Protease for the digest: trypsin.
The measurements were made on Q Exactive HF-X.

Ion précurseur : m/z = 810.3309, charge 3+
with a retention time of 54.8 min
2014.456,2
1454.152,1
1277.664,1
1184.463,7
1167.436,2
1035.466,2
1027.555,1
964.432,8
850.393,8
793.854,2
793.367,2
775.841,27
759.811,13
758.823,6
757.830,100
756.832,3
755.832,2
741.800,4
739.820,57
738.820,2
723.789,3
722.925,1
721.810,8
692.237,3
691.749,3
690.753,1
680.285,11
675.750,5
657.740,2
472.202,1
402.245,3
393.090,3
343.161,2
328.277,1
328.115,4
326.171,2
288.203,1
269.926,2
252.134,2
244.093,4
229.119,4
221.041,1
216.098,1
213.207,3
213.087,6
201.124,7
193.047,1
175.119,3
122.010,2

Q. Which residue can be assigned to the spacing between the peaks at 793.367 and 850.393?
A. The peaks are 57.026 apart, matching glycine (G) with residue mass 57.021.

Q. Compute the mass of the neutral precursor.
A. M = (m/z − 1.00728) × 3 = 2427.971 Da.

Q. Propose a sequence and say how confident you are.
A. DINEC(mmts)ALDPDIC(mmts)ANGIC(mmts)ENLR
Estimated probability: 99%

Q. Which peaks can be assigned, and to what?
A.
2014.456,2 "?"
1454.152,1 "?"
1277.664,1 "?"
1184.463,7 "y10"
1167.436,2 "y10-NH3"
1035.466,2 "y9"
1027.555,1 "?"
964.432,8 "y8"
850.393,8 "y7"
793.854,2 "?"
793.367,2 "y6"
775.841,27 "?"
759.811,13 "?"
758.823,6 "?"
757.830,100 "?"
756.832,3 "?"
755.832,2 "?"
741.800,4 "?"
739.820,57 "?"
738.820,2 "?"
723.789,3 "?"
722.925,1 "?"
721.810,8 "?"
692.237,3 "b6"
691.749,3 "?"
690.753,1 "?"
680.285,11 "y5"
675.750,5 "?"
657.740,2 "?"
472.202,1 "b4"
402.245,3 "y3"
393.090,3 "?"
343.161,2 "b3"
328.277,1 "?"
328.115,4 "?"
326.171,2 "?"
288.203,1 "y2"
269.926,2 "?"
252.134,2 "?"
244.093,4 "?"
229.119,4 "b2"
221.041,1 "?"
216.098,1 "?"
213.207,3 "?"
213.087,6 "?"
201.124,7 "a2"
193.047,1 "?"
175.119,3 "y1"
122.010,2 "?"

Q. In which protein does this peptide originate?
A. Fibrillin-2 (Fbn2, Q61555), residues 761 to 781.

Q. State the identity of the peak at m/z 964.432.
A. The peak at m/z 964.432 is assigned to y8, which represents the last 8 residues (NGICENLR), charge 1+.

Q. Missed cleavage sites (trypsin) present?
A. There are none.

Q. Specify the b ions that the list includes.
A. b2, b3, b4 and b6.